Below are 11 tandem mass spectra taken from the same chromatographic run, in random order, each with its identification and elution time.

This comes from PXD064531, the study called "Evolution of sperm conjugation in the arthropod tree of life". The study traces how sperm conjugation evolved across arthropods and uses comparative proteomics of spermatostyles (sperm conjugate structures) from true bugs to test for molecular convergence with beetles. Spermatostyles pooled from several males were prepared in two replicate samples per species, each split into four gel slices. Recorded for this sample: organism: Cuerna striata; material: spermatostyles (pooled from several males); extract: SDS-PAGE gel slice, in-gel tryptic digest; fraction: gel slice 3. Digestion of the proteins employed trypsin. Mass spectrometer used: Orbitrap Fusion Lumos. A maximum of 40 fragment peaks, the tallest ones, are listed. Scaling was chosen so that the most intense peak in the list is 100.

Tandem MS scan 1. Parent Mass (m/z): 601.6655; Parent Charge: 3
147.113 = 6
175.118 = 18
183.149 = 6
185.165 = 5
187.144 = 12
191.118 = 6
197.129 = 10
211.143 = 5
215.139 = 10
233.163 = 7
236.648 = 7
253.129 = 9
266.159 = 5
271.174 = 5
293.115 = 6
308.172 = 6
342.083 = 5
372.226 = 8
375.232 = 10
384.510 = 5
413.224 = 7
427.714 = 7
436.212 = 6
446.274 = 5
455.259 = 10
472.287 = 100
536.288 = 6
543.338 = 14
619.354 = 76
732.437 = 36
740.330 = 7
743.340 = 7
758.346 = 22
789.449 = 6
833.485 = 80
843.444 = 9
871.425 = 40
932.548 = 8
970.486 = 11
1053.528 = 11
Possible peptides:
1. KHFSEELVTLFPSIR | 99%
Marked peaks: 175.12 = y1, 187.14 = internal-TL-CO, 197.13 = internal-TL-H2O, 215.14 = internal-TL, 236.65 = y4++, 266.16 = b2, 271.17 = y2-NH3, 375.23 = y3, 413.22 = b3, 436.21 = b7++, 455.26 = y4-NH3, 472.29 = y4, 619.35 = y5, 732.44 = y6, 740.33 = b6-H2O, 758.35 = b6, 833.49 = y7, 871.43 = b7, 932.55 = y8, 970.49 = b8, 1053.53 = b9-H2O
Eluted at 104.2 min

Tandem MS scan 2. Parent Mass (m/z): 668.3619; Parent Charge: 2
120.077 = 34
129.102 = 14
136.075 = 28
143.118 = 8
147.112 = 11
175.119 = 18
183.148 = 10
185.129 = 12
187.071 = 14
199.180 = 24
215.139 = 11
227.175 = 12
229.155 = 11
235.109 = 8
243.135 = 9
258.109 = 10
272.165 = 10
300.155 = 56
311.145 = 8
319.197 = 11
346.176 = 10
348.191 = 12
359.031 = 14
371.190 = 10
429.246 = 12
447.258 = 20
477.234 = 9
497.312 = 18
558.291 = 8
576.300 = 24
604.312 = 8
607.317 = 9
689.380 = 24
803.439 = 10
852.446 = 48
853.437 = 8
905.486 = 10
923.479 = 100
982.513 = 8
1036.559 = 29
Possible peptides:
1. ADLIAYLEQATK | 99%
Marked peaks: 129.10 = y1-H2O, 136.08 = immonium Y, 147.11 = y1, 185.13 = internal-IA, 187.07 = b2, 199.18 = internal-LI-CO, 215.14 = internal-LE-CO, 227.18 = internal-LI, 235.11 = internal-AY, 243.14 = internal-LE, 258.11 = internal-EQ, 300.16 = b3, 319.20 = y3, 348.19 = internal-IAY, 371.19 = internal-LEQ, 429.25 = y4-H2O, 447.26 = y4, 477.23 = internal-AYLE, 558.29 = y5-H2O, 576.30 = y5, 689.38 = y6, 852.45 = y7, 923.48 = y8, 1036.56 = y9
Eluted at 102.7 min

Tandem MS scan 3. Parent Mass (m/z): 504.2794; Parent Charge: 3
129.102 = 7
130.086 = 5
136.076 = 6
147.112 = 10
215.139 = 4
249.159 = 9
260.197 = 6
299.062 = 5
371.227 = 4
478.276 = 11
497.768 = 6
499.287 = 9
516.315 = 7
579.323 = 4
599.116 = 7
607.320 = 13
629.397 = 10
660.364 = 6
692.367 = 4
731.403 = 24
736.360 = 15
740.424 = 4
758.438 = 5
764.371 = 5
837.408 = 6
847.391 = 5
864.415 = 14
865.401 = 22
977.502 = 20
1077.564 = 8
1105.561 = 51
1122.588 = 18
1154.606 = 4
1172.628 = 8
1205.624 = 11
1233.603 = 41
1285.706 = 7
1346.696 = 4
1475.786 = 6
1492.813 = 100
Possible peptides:
1. QPLREEELQQLK | 99%
Marked peaks: 129.10 = y1-H2O, 130.09 = y1-NH3, 147.11 = y1, 260.20 = y2, 371.23 = y3-NH3, 478.28 = b4-NH3, 499.29 = y4-NH3, 516.32 = y4, 607.32 = b5-NH3, 629.40 = y5, 736.36 = b6-NH3, 740.42 = y6-H2O, 758.44 = y6, 864.42 = b7-H2O, 865.40 = b7-NH3, 977.50 = b8-H2O, 1105.56 = b9-H2O, 1154.61 = y9-H2O, 1172.63 = y9, 1285.71 = y10, 1346.70 = b11-H2O
Eluted at 57.6 min

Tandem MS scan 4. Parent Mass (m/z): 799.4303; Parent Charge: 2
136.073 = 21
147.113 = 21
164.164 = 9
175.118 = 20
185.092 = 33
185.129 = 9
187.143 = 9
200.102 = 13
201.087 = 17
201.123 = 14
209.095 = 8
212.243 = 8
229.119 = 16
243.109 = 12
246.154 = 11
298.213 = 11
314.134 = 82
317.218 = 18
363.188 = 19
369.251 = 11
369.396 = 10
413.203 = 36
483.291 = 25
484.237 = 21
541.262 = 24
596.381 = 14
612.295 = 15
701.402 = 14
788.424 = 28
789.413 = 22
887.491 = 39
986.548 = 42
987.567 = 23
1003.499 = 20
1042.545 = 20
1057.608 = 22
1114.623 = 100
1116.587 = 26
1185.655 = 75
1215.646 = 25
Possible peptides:
1. (+42.01)-AAEVAGAVVSNAELVR | 99%
Marked peaks: 175.12 = y1, 185.09 = b2, 200.10 = internal-AGA, 201.09 = internal-AE, 201.12 = internal-EV-CO, 229.12 = internal-EV, 314.13 = b3, 413.20 = b4, 484.24 = b5, 541.26 = b6, 612.30 = b7, 701.40 = y6, 788.42 = y7, 887.49 = y8, 986.55 = y9, 1057.61 = y10, 1114.62 = y11, 1185.66 = y12
Eluted at 104.6 min

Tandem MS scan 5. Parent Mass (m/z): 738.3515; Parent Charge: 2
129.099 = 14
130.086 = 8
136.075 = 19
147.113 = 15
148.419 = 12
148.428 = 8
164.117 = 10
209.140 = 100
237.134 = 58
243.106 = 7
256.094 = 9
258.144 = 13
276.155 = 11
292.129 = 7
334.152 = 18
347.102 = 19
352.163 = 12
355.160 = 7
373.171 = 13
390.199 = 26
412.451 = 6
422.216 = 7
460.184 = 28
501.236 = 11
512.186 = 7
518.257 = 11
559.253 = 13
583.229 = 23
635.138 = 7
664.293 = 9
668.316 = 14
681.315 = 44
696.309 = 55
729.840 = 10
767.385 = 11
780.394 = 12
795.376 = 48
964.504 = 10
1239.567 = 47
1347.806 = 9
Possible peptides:
1. HVDC(+57.02)ALVYQNEK | 99%
Marked peaks: 130.09 = y1-NH3, 136.08 = immonium Y, 147.11 = y1, 209.14 = a2, 237.13 = b2, 243.11 = internal-QN, 258.14 = y2-H2O, 276.16 = y2, 292.13 = internal-YQ, 334.15 = b3-H2O, 347.10 = internal-DC(+57.02)A, 352.16 = b3, 373.17 = y3-NH3, 390.20 = y3, 460.18 = internal-DC(+57.02)AL, 501.24 = y4-NH3, 512.19 = b4, 518.26 = y4, 583.23 = b5, 664.29 = y5-NH3, 668.32 = a6, 681.32 = y5, 696.31 = b6, 729.84 = prec-NH3++, 767.39 = a7, 780.39 = y6, 795.38 = b7, 964.50 = y8, 1239.57 = y10
Eluted at 48.0 min

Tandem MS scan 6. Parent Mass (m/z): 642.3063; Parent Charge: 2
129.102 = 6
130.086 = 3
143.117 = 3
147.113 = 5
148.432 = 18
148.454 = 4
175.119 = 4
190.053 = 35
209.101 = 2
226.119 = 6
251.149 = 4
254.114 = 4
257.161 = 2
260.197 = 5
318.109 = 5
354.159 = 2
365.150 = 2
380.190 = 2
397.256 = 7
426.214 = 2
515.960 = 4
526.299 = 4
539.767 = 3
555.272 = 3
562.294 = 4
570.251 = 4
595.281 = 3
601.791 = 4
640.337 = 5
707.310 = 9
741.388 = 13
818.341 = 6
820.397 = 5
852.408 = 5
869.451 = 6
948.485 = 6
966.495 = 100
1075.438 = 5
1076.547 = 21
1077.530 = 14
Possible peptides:
1. (+42.01)-M(+15.99)QPQTNEHLK | 99%
Marked peaks: 129.10 = y1-H2O, 130.09 = y1-NH3, 147.11 = y1, 190.05 = b1, 226.12 = internal-QP, 251.15 = internal-HL, 254.11 = b2-CH4SO, 260.20 = y2, 318.11 = b2, 380.19 = internal-EHL, 397.26 = y3, 526.30 = y4, 570.25 = internal-PQTNE, 640.34 = y5, 707.31 = internal-PQTNEH, 741.39 = y6, 869.45 = y7, 948.49 = y8-H2O, 966.50 = y8, 1076.55 = y9-H2O, 1077.53 = y9-NH3
Eluted at 34.0 min

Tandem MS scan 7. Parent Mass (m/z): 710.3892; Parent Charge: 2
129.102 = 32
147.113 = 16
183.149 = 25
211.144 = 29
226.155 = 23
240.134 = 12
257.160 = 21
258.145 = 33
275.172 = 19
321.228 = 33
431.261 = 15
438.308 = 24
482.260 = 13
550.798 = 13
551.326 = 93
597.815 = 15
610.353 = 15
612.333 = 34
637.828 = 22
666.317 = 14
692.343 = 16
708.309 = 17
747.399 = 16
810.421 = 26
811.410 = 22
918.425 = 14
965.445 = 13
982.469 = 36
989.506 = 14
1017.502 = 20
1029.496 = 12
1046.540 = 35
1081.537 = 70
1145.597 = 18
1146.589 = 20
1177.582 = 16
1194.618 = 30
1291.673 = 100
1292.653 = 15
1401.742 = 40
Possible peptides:
1. KPLVGDHQNGVQK | 99%
Marked peaks: 129.10 = y1-H2O, 147.11 = y1, 183.15 = internal-PL-CO, 211.14 = internal-PL, 226.16 = b2, 257.16 = y2-H2O, 258.15 = y2-NH3, 275.17 = y2, 321.23 = b3-H2O, 431.26 = y4, 438.31 = b4, 482.26 = internal-PLVGD, 597.82 = y11++, 610.35 = b6, 637.83 = y12-NH3++, 810.42 = y7, 965.45 = y9-NH3, 982.47 = y9, 989.51 = b9, 1029.50 = b10-NH3, 1046.54 = b10, 1081.54 = y10, 1145.60 = b11, 1177.58 = y11-NH3, 1194.62 = y11, 1291.67 = y12
Eluted at 33.4 min

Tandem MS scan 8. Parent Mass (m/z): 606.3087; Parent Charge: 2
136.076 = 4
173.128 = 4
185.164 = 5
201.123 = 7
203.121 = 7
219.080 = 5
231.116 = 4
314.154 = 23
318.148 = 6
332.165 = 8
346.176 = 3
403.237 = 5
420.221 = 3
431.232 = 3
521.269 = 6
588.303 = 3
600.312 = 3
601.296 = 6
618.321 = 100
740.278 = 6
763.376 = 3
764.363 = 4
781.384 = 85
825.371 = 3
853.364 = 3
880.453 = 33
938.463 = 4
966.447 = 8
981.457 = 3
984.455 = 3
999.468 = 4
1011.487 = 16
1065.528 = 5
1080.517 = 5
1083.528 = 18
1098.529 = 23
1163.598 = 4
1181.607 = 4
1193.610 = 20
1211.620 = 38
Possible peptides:
1. LSMVYPTSTGR | 99%
Marked peaks: 136.08 = immonium Y, 173.13 = a2, 201.12 = b2, 203.12 = internal-MV-CO, 219.08 = internal-SM, 231.12 = internal-MV, 314.15 = b3-H2O, 318.15 = internal-SMV, 332.17 = b3, 403.24 = a4, 420.22 = y4, 431.23 = b4, 521.27 = y5, 600.31 = y6-H2O, 601.30 = y6-NH3, 618.32 = y6, 763.38 = y7-H2O, 764.36 = y7-NH3, 781.38 = y7, 880.45 = y8, 1011.49 = y9, 1080.52 = y10-H2O, 1098.53 = y10
Eluted at 61.6 min

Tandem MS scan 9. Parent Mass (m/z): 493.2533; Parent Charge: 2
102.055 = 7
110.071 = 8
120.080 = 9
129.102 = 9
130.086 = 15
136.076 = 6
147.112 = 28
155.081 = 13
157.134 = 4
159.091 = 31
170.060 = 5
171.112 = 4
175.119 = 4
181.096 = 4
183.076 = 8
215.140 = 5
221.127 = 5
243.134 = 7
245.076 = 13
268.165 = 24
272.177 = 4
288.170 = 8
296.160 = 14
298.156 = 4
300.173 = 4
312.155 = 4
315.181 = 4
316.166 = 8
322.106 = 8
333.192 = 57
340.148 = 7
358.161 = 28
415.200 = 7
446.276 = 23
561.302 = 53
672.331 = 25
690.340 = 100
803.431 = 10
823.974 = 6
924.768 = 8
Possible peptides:
1. (-17.03)-QAIEDLWK | 99%
Marked peaks: 102.06 = immonium E, 129.10 = y1-H2O, 130.09 = y1-NH3, 147.11 = y1, 155.08 = a2, 159.09 = immonium W, 183.08 = b2, 215.14 = internal-IE-CO, 243.13 = internal-IE, 245.08 = internal-ED, 268.17 = a3, 296.16 = b3, 315.18 = y2-H2O, 316.17 = y2-NH3, 333.19 = y2, 340.15 = internal-IED-H2O, 358.16 = internal-IED, 415.20 = internal-DLW, 446.28 = y3, 561.30 = y4, 672.33 = y5-H2O, 690.34 = y5, 803.43 = y6
Eluted at 99.4 min

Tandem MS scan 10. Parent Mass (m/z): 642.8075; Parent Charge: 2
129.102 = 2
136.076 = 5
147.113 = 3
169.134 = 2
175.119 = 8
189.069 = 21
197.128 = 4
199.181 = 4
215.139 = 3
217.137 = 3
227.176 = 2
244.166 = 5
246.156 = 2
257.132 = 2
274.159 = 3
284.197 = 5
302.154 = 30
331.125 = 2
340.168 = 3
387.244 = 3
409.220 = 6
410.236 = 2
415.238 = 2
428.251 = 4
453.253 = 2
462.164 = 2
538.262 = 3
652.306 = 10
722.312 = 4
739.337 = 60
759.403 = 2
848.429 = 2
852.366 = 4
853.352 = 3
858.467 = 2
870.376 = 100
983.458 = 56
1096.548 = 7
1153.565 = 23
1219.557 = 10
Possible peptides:
1. MGLLMSNEYAR | 99%
Marked peaks: 136.08 = immonium Y, 175.12 = y1, 189.07 = b2, 199.18 = internal-LL-CO, 227.18 = internal-LL, 246.16 = y2, 274.16 = a3, 284.20 = internal-GLL, 302.15 = b3, 331.13 = internal-SNE, 387.24 = a4, 409.22 = y3, 415.24 = b4, 462.16 = internal-MSNE, 538.26 = y4, 652.31 = y5, 722.31 = y6-NH3, 739.34 = y6, 852.37 = y7-H2O, 853.35 = y7-NH3, 870.38 = y7, 983.46 = y8, 1096.55 = y9, 1153.57 = y10
Eluted at 73.6 min

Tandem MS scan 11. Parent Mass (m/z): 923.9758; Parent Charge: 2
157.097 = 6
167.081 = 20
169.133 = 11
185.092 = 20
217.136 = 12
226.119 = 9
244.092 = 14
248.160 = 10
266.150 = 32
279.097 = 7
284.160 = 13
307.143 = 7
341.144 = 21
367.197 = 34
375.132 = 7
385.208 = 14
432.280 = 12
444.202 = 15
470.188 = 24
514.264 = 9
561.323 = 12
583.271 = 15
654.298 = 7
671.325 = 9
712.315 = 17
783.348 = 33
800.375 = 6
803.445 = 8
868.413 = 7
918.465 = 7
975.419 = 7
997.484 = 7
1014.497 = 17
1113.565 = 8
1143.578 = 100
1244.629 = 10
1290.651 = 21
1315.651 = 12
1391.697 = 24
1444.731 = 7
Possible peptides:
1. ATPSVTFPQDELEALTK | 99%
Marked peaks: 248.16 = y2, 266.15 = internal-PSV-H2O, 284.16 = internal-PSV, 341.14 = internal-PQD, 385.21 = internal-TPSV, 432.28 = y4, 470.19 = internal-PQDE, 561.32 = y5, 583.27 = internal-PQDEL, 712.32 = internal-PQDELE, 803.45 = y7, 918.47 = y8, 1143.58 = y10, 1290.65 = y11, 1391.70 = y12
Eluted at 96.2 min